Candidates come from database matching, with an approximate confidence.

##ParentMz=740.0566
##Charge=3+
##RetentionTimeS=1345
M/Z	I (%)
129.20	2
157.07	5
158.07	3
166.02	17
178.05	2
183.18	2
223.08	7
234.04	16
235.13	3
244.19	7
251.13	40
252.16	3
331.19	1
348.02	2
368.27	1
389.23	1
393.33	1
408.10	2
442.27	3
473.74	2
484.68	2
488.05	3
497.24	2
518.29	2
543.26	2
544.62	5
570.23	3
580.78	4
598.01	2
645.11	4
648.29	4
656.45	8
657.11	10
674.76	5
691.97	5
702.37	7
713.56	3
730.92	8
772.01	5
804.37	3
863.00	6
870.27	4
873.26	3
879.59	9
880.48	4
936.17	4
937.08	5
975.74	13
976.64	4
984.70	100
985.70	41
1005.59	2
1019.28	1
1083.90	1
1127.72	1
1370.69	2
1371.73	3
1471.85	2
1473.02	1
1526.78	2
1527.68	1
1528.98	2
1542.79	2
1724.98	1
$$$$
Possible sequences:
  IHPLSQATGGSSNIRQEPTPK - 99%
Mods: none
Theoretical neutral mass: 2217.1502 Da
Bond coverage: 8 of 20
Protein's organism: Mus musculus
Observed mass: 2217.148 Da
Order taken from the database: I1-H2, S5-Q6, G9-E17, P18-T19, P20-K21
Annotation: y19^2 984.70; b2 251.13; b3-18^2 166.02; b2-17 or y6^3 234.04; y19-18^2 975.74; y19^3 or y12^2 657.11; y17^2 879.59; y2 244.19; a2 223.08; y15^2 772.01; y18^2 936.17; y4 442.27; y13 1370.69; y1-18 129.20; y14 1471.85; y15 1542.79; y14 13C 1473.02

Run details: Origin (species): Mus musculus. The sample: strain: Swiss; material: brain synaptic membrane fraction; time: postnatal day 15. Proteins were cut into peptides with trypsin. Peptides were fragmented with HCD and the spectra were recorded on Orbitrap Fusion. Expect fragment mass errors of up to 0.5 m/z.